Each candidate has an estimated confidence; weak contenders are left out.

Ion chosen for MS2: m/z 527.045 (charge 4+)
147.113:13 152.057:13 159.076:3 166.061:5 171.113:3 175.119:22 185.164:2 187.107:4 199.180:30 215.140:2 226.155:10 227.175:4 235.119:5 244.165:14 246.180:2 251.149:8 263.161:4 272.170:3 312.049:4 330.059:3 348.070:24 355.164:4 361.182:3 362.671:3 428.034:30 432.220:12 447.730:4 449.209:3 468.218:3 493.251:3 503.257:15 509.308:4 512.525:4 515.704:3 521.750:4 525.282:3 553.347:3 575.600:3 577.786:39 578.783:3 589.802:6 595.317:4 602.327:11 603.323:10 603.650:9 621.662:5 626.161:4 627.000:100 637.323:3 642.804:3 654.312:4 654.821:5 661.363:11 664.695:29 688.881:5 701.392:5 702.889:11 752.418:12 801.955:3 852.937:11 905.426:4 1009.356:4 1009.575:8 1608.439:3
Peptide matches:
#1 LLAGTGRDDRHLVVVAAADR (99%)
Calculated monoisotopic mass: 2104.1501 Da
Intensity explained: 49%
Bonds covered: 10 of 19
Taxon: Caulobacter vibrioides
Precursor neutral mass: 2104.151 Da
Order not shown by the fragments: G4-D8, D9-V13, A18-D19
Interpreted peaks: 159.076 [internal GT], 171.113 [internal VA], 175.119 [y1], 199.180 [a2], 227.175 [b2], 251.149 [internal HL], 361.182 [y3], 432.220 [y4], 503.257 [y5], 602.327 [y6], 603.323 [y17+++], 627.000 [y18+++], 661.363 [y12++], 664.695 [y19+++], 701.392 [y7], 702.889 [b13++], 752.418 [b14++], 801.955 [b15++]

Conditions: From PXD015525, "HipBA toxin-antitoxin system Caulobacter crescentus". In terms of species, the sample is from Caulobacter vibrioides NA1000. Cells lysed by pressure disruption, TCA/acetone protein precipitation, Lys-C/trypsin digestion, SCX fractionation, Fe-IMAC phosphopeptide enrichment; nano-LC C18 reversed phase, Q Exactive data-dependent MS/MS, positive mode. Recorded for this sample: strain: NA1000; material: cells; genotype: wild type; time: exponential phase; medium: PYE; extract: SCX fraction, IMAC phosphopeptide enrichment. Proteolysis was carried out with trypsin. Spectra from Q Exactive, fragmentation method HCD.